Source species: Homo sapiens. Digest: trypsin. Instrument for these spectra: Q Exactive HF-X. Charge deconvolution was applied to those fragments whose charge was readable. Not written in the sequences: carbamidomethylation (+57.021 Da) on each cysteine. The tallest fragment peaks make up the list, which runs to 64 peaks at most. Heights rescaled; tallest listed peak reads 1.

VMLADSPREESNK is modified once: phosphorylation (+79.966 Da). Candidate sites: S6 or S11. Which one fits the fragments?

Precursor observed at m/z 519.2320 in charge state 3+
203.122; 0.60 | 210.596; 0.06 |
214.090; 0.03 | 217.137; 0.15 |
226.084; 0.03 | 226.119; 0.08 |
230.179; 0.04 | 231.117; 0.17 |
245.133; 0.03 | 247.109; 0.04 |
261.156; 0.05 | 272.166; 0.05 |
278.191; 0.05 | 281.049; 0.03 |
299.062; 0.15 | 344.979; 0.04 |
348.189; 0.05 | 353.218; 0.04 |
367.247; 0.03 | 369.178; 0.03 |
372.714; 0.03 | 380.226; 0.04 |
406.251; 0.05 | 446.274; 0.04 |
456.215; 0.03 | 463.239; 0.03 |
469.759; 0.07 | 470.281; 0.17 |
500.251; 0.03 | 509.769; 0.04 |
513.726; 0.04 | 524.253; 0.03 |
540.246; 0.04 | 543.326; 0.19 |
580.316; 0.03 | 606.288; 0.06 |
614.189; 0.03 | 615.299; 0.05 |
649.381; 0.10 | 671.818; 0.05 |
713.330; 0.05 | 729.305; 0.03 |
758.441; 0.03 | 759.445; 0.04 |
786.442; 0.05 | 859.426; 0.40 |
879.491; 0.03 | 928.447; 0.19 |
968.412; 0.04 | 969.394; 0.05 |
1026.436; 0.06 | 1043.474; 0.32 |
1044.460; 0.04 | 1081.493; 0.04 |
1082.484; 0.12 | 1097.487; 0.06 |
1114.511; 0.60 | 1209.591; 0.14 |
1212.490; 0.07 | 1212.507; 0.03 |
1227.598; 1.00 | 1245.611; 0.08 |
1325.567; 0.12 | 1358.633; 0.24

The peptide is VMLADS[+79.9663]PREESNK, with the modification on S6. It is S6, and not S11, that fits y3 at 348.189 and y7 at 859.426.

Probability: 0.95
Fragment assignments: [(203.122, "a2"), (217.137, "internal ML-CO"), (231.117, "b2"), (245.133, "internal ML"), (261.156, "y2"), (348.189, "y3"), (513.726, "y8²⁺"), (859.426, "y7"), (928.447, "y8-H3PO4"), (1026.436, "y8"), (1043.474, "y9-H3PO4"), (1114.511, "y10-H3PO4"), (1212.490, "y10"), (1227.598, "y11-H3PO4"), (1325.567, "y11"), (1358.633, "y12-H3PO4")]